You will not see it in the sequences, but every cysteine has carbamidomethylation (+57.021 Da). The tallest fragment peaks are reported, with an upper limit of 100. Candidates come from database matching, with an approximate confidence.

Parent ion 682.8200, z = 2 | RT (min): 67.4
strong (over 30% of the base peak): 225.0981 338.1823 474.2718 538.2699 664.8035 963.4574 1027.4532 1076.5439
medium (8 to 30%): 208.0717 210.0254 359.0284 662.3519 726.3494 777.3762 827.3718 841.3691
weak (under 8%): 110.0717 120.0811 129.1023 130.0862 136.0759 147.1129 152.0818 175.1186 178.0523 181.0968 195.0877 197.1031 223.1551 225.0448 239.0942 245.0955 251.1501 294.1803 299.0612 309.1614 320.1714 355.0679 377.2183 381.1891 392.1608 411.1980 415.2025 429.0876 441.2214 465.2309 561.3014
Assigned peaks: y1 +K (147.1129) | y2 +F (294.1803) | y3 +M[Oxidation] (441.2214) | y4 +P (538.2699) | y6 +TS (726.3494) | y7 +D (841.3691) | y8 +W (1027.4532) | b2 +SH (225.0981) | b3 +I (338.1823) | b7 (827.3718) | y1-H2O (129.1023) | y1-NH3 (130.0862) | y3-CH4SO (377.2183) | y4-CH4SO (474.2718) | y5-CH4SO (561.3014) | y6-CH4SO (662.3519) | y7-CH4SO (777.3762) | y8-CH4SO (963.4574) | y9-CH4SO (1076.5439) | b3-H2O (320.1714) | a2 (197.1031) | int(HI-CO) (223.1551) | int(PM[Oxidation]) (245.0955) | int(HI) (251.1501) | int(PM[Oxidation]F) (392.1608) | immonium H (110.0717) | immonium F (120.0811)
Proposed peptide: SHIWDTSPM[Oxidation]FK
Probability: 0.99
Modifications: oxidation on M9
Error: +1.7 ppm
Matched intensity: 83%
Bond coverage: 8 of 10
Order not fixed by the main ion series: S1-H2, T6-S7

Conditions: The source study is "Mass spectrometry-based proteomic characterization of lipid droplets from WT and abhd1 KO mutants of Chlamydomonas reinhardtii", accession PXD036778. Sample species: Chlamydomonas reinhardtii. The sample: material: isolated lipid droplets; treatment: nitrogen starvation; genotype: abhd1-2 knockout. Proteins were digested with trypsin. Source instrument: Q Exactive HF.